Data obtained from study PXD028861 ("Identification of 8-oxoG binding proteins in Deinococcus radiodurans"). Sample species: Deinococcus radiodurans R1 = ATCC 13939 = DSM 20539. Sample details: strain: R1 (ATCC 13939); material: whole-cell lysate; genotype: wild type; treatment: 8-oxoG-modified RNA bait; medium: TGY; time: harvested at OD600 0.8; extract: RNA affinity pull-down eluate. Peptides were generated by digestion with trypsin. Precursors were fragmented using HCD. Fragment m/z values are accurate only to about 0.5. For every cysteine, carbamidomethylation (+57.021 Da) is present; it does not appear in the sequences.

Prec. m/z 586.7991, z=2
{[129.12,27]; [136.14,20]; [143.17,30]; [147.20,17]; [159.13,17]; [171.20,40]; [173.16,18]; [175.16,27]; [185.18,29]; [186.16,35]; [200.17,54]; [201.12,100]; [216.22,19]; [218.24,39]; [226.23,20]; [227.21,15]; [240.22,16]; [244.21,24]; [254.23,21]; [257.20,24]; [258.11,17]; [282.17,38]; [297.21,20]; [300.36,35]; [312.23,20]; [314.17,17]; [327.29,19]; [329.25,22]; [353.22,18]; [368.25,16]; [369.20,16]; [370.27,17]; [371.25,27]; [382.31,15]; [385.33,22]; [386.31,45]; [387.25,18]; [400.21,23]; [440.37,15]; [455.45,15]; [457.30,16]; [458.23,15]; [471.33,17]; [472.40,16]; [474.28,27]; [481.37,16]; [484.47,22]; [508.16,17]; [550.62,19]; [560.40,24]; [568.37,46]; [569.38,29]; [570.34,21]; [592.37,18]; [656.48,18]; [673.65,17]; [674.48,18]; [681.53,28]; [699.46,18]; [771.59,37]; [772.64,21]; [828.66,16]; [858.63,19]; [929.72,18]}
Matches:
  EAVASQLAGQQA (firm, 99%)
Modifications: none
Intensity explained: 29%
Backbone bonds with an ion: 6 of 11
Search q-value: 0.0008
Interpreted peaks: {"a2": 173.16, "y2-H2O": 200.17, "b2": 201.12, "y2": 218.24, "b3-H2O": 282.17, "b3": 300.36, "b4-H2O": 353.22, "b4": 371.25, "y5-NH3": 457.30, "b5": 458.23, "y5": 474.28, "b6-H2O": 568.37, "b7": 699.46}